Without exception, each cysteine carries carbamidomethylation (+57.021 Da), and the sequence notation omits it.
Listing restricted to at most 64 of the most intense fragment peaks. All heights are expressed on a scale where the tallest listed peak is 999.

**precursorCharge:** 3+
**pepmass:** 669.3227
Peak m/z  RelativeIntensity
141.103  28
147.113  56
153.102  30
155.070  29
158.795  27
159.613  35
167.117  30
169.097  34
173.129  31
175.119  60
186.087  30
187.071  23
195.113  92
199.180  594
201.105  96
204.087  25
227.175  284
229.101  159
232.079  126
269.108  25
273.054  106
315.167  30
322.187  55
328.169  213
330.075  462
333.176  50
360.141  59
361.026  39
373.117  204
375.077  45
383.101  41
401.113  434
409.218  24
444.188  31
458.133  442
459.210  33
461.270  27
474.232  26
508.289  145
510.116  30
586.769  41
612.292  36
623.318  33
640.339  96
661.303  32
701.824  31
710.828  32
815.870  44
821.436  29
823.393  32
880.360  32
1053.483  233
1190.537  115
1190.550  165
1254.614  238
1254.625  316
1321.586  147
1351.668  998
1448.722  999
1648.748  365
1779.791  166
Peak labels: y1 (175.119), y2 (322.187), y3 (409.218), y4 (508.289), y5 (623.318), y7 (823.393), y9 (1053.483), y10 (1190.550), y11 (1321.586), y11++ (661.303), y12++ (710.828), y14 (1648.748), y15 (1779.791), b2 (227.175), b11 (1254.614), y10-H2O++ (586.769), y12-H2O++ (701.824), y14-H2O++ (815.870), a2 (199.180), PMV internal (328.169), MPM internal (360.141), MPMV internal (459.210)
Match: IIMPMVMHTEAEDVSFR
How sure: 0.99
Not ruled out: none
Elemental formula: C87H140N22O26S3 | Explained intensity: 36% | Cleavages seen: 13 of 16 | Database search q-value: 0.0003 | Protein match: Neurexin-3 (NRXN3, Q9Y4C0) | Order not shown by the fragments: P4-M5, T9-E10

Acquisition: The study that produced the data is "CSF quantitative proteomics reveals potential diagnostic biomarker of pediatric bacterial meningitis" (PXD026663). Sample organism: Homo sapiens. The sample: material: cerebrospinal fluid. The digesting enzyme was trypsin. Data acquired on Q Exactive. Multiply charged fragments may be listed at their singly charged m/z, since the data were charge-deconvoluted.